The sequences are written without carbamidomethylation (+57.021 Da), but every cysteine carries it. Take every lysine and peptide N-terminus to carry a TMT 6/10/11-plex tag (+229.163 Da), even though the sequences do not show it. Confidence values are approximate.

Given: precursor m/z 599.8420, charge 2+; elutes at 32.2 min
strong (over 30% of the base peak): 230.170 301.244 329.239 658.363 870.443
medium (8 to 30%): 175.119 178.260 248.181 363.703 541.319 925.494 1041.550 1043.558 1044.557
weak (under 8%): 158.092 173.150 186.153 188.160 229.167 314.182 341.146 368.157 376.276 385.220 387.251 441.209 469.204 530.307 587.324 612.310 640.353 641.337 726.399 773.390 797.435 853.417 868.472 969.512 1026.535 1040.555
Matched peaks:
158.092  y1-NH3
175.119  y1
230.170  intact tag
301.244  a1
314.182  y3-NH3
329.239  b1
341.146  int(PDQ)
385.220  y4-NH3
469.204  int(PDQGA)
530.307  y6
541.319  b3
641.337  y7-NH3
658.363  y7
726.399  b5
773.390  y8
797.435  b6
853.417  y9-NH3
868.472  b7
870.443  y9
925.494  b8
Best match: VPDQGAAGVR
Probability correct: 99%
Modified residues: only the fixed ones
Calculated monoisotopic mass: 1197.6669 Da
Intensity explained: 76%
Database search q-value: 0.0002
Measured neutral mass: 1197.669 Da
Residues the ladder does not order: none

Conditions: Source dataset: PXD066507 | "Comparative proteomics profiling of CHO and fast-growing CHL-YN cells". The sample was obtained from Cricetulus griseus. Conditions of this sample: tmt channels: CHO-K1-IgG cells, CHL-YN-IgG cells, lung tissue (triplicates); fraction: 12. Proteolysis was carried out with trypsin. Spectra were acquired by HCD fragmentation; the instrument was Orbitrap Fusion Lumos.